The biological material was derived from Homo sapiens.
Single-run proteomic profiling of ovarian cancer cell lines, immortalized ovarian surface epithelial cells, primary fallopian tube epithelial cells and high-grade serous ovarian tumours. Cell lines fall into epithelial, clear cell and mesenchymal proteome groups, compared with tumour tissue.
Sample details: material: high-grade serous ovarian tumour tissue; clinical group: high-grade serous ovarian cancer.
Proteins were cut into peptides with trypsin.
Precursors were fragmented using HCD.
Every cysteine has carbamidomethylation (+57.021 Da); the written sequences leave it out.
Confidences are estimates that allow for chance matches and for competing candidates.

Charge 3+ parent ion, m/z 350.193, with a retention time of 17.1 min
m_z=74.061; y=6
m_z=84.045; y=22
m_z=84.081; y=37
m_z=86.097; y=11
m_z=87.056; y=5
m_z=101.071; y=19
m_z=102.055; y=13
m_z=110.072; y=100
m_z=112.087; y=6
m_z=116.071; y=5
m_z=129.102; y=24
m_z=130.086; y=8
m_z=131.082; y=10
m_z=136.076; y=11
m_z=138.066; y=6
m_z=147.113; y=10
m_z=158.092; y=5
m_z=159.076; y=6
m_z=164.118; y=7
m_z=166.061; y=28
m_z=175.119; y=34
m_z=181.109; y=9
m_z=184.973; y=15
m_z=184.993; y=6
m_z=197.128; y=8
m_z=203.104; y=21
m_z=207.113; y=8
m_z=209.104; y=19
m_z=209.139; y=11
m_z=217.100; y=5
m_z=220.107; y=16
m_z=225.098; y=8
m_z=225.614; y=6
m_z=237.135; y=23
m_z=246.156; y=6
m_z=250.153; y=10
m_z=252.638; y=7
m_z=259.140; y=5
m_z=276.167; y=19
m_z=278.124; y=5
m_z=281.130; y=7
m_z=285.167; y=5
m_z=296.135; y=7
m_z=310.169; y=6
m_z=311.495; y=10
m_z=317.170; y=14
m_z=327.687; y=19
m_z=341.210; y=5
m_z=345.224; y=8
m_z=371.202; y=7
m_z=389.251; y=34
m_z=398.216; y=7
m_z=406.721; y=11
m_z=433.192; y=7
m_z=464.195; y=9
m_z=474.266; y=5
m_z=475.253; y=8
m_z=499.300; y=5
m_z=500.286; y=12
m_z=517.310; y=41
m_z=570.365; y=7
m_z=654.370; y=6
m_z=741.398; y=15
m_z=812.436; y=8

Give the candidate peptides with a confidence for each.
VHASHQLTR
Confidence in the match: near certain, 99%

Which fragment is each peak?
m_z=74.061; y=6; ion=imm. T
m_z=84.045; y=22; ion=imm. Q-17
m_z=84.081; y=37; ion=unassigned
m_z=86.097; y=11; ion=imm. L/I
m_z=87.056; y=5; ion=unassigned
m_z=101.071; y=19; ion=imm. Q
m_z=102.055; y=13; ion=unassigned
m_z=110.072; y=100; ion=imm. H
m_z=112.087; y=6; ion=imm. R-17
m_z=116.071; y=5; ion=unassigned
m_z=129.102; y=24; ion=unassigned
m_z=130.086; y=8; ion=unassigned
m_z=131.082; y=10; ion=internal-AS-28
m_z=136.076; y=11; ion=unassigned
m_z=138.066; y=6; ion=unassigned
m_z=147.113; y=10; ion=unassigned
m_z=158.092; y=5; ion=y1-17
m_z=159.076; y=6; ion=internal-AS
m_z=164.118; y=7; ion=unassigned
m_z=166.061; y=28; ion=unassigned
m_z=175.119; y=34; ion=y1
m_z=181.109; y=9; ion=internal-HA-28
m_z=184.973; y=15; ion=unassigned
m_z=184.993; y=6; ion=unassigned
m_z=197.128; y=8; ion=unassigned
m_z=203.104; y=21; ion=unassigned
m_z=207.113; y=8; ion=unassigned
m_z=209.104; y=19; ion=internal-HA
m_z=209.139; y=11; ion=a2
m_z=217.100; y=5; ion=unassigned
m_z=220.107; y=16; ion=unassigned
m_z=225.098; y=8; ion=internal-SH
m_z=225.614; y=6; ion=unassigned
m_z=237.135; y=23; ion=b2
m_z=246.156; y=6; ion=unassigned
m_z=250.153; y=10; ion=y4-18(2+)
m_z=252.638; y=7; ion=unassigned
m_z=259.140; y=5; ion=y2-17
m_z=276.167; y=19; ion=y2
m_z=278.124; y=5; ion=internal-HAS-18
m_z=281.130; y=7; ion=unassigned
m_z=285.167; y=5; ion=unassigned
m_z=296.135; y=7; ion=internal-HAS
m_z=310.169; y=6; ion=unassigned
m_z=311.495; y=10; ion=unassigned
m_z=317.170; y=14; ion=y8(3+)
m_z=327.687; y=19; ion=y5(2+)
m_z=341.210; y=5; ion=unassigned
m_z=345.224; y=8; ion=unassigned
m_z=371.202; y=7; ion=y6(2+)
m_z=389.251; y=34; ion=y3
m_z=398.216; y=7; ion=unassigned
m_z=406.721; y=11; ion=y7(2+)
m_z=433.192; y=7; ion=internal-HASH
m_z=464.195; y=9; ion=unassigned
m_z=474.266; y=5; ion=unassigned
m_z=475.253; y=8; ion=y8(2+)
m_z=499.300; y=5; ion=y4-18
m_z=500.286; y=12; ion=y4-17
m_z=517.310; y=41; ion=y4
m_z=570.365; y=7; ion=unassigned
m_z=654.370; y=6; ion=y5
m_z=741.398; y=15; ion=y6
m_z=812.436; y=8; ion=y7